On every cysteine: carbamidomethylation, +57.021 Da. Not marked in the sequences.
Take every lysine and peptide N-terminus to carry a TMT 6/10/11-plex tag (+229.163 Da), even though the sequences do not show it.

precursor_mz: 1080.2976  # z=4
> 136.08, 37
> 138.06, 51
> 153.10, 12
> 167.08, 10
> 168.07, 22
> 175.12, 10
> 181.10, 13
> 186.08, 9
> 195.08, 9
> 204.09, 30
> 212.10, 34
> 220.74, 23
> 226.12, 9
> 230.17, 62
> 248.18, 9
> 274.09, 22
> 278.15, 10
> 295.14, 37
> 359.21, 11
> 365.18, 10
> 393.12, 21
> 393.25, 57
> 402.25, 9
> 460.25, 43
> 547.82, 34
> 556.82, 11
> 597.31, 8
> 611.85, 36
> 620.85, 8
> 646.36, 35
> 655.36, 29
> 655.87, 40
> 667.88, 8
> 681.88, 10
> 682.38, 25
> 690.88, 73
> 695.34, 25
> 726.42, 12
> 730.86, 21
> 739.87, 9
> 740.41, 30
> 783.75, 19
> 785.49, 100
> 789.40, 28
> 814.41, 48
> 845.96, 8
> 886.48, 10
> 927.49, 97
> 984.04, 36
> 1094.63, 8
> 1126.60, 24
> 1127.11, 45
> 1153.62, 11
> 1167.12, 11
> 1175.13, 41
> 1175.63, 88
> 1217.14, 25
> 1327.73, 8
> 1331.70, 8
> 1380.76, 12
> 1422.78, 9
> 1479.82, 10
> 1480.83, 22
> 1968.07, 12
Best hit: EKS(+79.97)PPDQSAVPNT(+79.97)PPSTPVKLEEDLPQEPTSR
How sure: 90%
Modifications: phosphorylation on S3 and phosphorylation on T13
Calculated monoisotopic mass: 4317.1427 Da
Share of listed intensity explained: 67%
Bond coverage: 10 of 31
Protein: Alpha-adducin (Add1, Q9QYC0)
Location: 598-629
Species: Mus musculus
Neutral mass: 4317.161 Da
Residues the ladder does not order: K2-A9, P11-T13, P15-T17, P18-D24, P26-E28, P29-S31
Labelled peaks: b3-H3PO4 at 785.49 | y8 at 927.49 | y19++ isotope at 1175.63 | b9-H3PO4++ at 690.88 | intact tag at 230.17 | b3-H3PO4++ at 393.25 | y7 at 814.41 | y18++ isotope at 1127.11 | y4 at 460.25 | y19++ at 1175.13 | b8-H3PO4++ isotope at 655.87 | b7-H3PO4++ at 611.85 | y15++ at 984.04 | b6-H3PO4++ at 547.82 | int. PN at 212.10 | b10-H3PO4++ at 740.41 | b8-H3PO4++ at 655.36 | b10++ at 789.40 | b8-H2O++ at 695.34 | y18++ at 1126.60 | int. PNT(+79.97) at 393.12 | b9-H2O++ at 730.86 | y19+++ at 783.75 | b9-H3PO4 at 1380.76 | b1 at 359.21 | y1 at 175.12 | b10-H3PO4 at 1479.82 | b9++ at 739.87 | int. PQ at 226.12 | b12-H3PO4++ at 845.96 | b6-H3PO4 at 1094.63

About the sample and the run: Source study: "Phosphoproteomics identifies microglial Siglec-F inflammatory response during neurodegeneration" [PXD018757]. Sample origin: Mus musculus. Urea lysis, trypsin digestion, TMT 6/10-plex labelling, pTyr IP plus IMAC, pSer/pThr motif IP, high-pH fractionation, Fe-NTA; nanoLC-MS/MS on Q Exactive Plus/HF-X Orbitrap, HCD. Sample details: method: TMT labelled, phosphopeptide enrichment, LC-MS/MS. The digest was prepared with trypsin. Fragmentation = HCD.